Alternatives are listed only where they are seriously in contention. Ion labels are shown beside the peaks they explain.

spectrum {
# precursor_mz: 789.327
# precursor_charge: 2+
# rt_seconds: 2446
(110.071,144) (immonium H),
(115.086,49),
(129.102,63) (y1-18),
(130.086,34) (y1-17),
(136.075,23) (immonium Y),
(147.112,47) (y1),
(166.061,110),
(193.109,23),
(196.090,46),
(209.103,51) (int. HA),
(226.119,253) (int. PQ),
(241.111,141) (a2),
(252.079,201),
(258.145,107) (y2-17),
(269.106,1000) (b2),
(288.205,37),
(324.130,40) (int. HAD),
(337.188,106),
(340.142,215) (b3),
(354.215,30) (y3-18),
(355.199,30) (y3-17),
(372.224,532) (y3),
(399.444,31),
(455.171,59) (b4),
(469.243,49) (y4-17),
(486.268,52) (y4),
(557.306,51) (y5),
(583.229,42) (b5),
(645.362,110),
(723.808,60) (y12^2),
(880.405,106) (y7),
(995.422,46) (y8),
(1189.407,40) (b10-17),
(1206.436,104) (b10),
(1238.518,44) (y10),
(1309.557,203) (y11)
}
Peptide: MHADQDYC(+57.02)ANPQK (prob. 0.99)
Monoisotopic mass: 1576.6399 Da
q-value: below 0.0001
Observed mass: 1576.639 Da
Order not shown by the fragments: Y7-C8, P11-Q12

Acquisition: The sample is from Glycine max. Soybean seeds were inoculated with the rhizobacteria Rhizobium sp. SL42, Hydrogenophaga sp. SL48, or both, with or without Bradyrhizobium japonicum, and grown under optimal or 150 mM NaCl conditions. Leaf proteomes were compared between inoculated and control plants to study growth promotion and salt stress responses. The sample: material: leaf; setting: growth chamber, vermiculite; time: 28 days after planting. Proteins were digested with trypsin. Measured on Q Exactive HF.